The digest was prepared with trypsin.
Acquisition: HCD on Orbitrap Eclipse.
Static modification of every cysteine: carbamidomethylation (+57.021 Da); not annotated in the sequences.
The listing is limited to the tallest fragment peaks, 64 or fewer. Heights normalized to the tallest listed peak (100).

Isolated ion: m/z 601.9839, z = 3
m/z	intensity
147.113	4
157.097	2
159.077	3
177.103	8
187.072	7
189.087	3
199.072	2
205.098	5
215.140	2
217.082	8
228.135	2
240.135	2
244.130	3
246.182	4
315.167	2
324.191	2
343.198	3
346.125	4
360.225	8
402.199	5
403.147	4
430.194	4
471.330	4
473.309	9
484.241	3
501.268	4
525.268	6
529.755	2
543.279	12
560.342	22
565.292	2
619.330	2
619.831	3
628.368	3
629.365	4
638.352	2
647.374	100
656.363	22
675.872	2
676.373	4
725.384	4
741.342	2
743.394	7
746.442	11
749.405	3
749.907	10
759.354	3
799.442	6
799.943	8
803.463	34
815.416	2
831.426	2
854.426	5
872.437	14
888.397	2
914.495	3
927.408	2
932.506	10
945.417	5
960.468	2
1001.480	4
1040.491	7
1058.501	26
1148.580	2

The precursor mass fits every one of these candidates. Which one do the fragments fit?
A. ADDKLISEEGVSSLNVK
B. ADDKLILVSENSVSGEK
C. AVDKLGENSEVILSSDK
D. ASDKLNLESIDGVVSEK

It is A, ADDKLISEEGVSSLNVK.

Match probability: 0.99
Marked peaks: y1+ +K = 147.113, y2+ +V = 246.182, y3+ +N = 360.225, y4+ +L = 473.309, y5+ +S = 560.342, y6+ +S = 647.374, y6++ = 324.191, y7+ +V = 746.442, y8+ +G = 803.463, y9+ +E = 932.506, y11+ +SE = 1148.580, b2+ +AD = 187.072, b4+ +DK = 430.194, b5+ +L = 543.279, b6+ +I = 656.363, b7+ +S = 743.394, b8+ +E = 872.437, b9+ +E = 1001.480, b10+ +G = 1058.501, b10++ = 529.755, y3-NH3+ = 343.198, y6-H2O+ = 629.365, y9-H2O+ = 914.495, b5-H2O+ = 525.268, b6-H2O+ = 638.352, b7-H2O+ = 725.384, b8-H2O+ = 854.426, b10-H2O+ = 1040.491, a2+ = 159.077, a4+ = 402.199, a6+ = 628.368, internal GV = 157.097, internal SE-CO = 189.087, internal SE-H2O = 199.072, internal SE = 217.082, internal LN = 228.135, internal DK = 244.130, internal SLN = 315.167, internal SEE = 346.125, internal SEEG = 403.147